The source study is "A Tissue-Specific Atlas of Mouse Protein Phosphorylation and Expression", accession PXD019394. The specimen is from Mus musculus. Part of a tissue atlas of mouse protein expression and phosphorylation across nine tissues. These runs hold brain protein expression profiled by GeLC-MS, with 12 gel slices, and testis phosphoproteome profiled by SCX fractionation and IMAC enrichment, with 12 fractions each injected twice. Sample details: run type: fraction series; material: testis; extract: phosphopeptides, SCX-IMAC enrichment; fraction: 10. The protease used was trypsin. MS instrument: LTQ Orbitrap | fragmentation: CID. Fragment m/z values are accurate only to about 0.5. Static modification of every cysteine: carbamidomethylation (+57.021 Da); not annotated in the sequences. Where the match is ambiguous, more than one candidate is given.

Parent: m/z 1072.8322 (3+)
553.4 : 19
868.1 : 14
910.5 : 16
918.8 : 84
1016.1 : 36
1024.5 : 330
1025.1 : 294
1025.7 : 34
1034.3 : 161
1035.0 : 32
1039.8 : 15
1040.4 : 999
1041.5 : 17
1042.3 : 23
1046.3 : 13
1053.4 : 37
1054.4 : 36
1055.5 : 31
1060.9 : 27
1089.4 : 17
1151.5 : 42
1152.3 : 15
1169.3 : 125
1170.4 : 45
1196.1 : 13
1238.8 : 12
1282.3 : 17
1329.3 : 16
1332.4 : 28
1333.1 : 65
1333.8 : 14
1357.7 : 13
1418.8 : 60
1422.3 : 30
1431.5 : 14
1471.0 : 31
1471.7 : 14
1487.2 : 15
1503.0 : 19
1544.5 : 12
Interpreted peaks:
mz,ion
1040.4,p-H3PO4 3+
1024.5,y(18) 2+
1169.3,b(11)
918.8,y(16) 2+
1333.1,y(24) 2+
1418.8,y(26) 2+
1170.4,b(11) 13C
1151.5,b(11)-H2O
1471.0,b(27) 2+
1422.3,b(27)-H3PO4 2+
1152.3,b(11)-H2O 13C
1471.7,b(15)-H3PO4
Peptide matches:
* RGS[Phospho]GDTSSLIDPDTSLSELRESLSEVEEK 75%
* RGSGDTS[Phospho]SLIDPDTSLSELRESLSEVEEK 5%
* none of these 20%